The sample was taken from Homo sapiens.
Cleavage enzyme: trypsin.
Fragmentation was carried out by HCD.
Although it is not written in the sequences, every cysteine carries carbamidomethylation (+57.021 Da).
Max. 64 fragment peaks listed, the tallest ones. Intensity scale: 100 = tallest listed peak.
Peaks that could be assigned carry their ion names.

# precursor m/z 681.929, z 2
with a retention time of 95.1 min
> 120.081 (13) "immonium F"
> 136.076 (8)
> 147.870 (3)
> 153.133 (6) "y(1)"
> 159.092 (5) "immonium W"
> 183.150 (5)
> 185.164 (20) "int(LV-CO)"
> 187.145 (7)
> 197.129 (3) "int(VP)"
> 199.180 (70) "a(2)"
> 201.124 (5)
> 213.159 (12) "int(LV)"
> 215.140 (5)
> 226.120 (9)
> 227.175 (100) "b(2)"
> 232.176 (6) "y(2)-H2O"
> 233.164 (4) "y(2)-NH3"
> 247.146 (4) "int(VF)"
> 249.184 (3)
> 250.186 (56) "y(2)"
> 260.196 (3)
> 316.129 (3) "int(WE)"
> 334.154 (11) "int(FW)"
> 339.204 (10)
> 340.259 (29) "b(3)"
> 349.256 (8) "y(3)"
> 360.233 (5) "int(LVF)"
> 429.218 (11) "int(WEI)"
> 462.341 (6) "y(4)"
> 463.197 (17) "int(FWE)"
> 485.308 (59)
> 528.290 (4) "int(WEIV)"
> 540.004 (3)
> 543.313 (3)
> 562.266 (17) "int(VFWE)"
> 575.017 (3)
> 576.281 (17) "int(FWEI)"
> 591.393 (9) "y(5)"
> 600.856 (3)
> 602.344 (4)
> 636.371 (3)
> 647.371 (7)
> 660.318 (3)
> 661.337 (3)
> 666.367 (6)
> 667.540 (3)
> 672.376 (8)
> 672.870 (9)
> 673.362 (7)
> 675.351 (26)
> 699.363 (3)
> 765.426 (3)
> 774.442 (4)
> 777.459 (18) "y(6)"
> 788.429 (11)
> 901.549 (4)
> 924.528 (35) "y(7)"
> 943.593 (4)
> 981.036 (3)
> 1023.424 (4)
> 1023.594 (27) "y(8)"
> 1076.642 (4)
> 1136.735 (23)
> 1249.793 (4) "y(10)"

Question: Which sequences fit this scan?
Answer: LLLVFWEIVPK[Label:13C(6)] (confidence 0.99)

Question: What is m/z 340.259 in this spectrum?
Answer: mz=340.259; ion=b(3); description=the first 3 residues (LLL), charge 1+

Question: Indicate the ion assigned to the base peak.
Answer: Ion b(2) is the peak at m/z 227.175: the first 2 residues (LL), charge 1+.

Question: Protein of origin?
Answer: Coatomer subunit beta (COPB1, P53618), residues 77 to 87.